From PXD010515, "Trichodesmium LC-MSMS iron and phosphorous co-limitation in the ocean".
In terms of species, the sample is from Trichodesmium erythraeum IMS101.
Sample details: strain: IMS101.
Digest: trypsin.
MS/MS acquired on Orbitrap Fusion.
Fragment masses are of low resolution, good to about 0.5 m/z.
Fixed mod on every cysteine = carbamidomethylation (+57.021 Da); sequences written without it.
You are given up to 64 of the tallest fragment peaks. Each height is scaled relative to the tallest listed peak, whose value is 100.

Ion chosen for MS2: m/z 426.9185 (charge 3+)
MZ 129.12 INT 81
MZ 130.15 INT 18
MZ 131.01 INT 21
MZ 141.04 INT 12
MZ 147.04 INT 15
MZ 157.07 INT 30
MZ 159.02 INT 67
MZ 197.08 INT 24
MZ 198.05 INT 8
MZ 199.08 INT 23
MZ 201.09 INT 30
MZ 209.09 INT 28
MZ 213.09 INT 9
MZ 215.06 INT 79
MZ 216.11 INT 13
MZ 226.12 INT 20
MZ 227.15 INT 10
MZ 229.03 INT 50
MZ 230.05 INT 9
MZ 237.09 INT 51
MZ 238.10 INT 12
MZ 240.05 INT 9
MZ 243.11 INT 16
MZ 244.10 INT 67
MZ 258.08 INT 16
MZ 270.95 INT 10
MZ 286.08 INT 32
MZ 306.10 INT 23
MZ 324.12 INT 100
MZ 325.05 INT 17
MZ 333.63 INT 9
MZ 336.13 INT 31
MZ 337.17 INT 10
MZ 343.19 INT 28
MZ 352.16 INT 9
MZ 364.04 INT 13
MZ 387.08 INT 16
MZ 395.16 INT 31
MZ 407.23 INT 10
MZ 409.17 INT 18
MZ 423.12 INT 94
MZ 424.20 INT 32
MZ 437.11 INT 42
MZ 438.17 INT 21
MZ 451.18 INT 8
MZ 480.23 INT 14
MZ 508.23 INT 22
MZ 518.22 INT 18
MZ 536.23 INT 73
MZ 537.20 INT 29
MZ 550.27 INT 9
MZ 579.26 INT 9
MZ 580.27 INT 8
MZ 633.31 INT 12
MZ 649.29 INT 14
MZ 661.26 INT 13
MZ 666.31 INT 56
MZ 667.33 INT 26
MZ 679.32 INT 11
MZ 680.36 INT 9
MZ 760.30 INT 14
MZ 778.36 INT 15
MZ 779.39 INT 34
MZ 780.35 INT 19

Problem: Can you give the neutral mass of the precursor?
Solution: From (m/z − 1.00728) × 3 we get 1277.734 Da.

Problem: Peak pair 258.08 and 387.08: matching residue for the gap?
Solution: The residue mass of glutamate (E) is 129.04, which matches the gap of 129.00.

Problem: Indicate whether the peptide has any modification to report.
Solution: None.

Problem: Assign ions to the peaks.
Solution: 147.04: y1 +K; 244.10: y2 +P; 343.19: y3 +V; 480.23: y4 +H; 579.26: y5 +V; 666.31: y6 +S; 333.63: y6²⁺; 779.39: y7 +I; 159.02: b2 +TG; 258.08: b3 +V; 387.08: b4 +E; 518.22: b10²⁺; 129.12: y1-H2O; 226.12: y2-H2O; 141.04: b2-H2O; 240.05: b3-H2O; 131.01: a2; 667.33: y6+i; 780.35: y7+i

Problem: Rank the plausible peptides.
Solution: TGVEIISVHVPK
How sure: 0.99

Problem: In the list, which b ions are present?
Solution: b2, b3, b4 and b10.

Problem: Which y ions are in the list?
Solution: y1, y2, y3, y4, y5, y6 and y7.

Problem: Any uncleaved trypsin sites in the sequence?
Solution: No site was missed.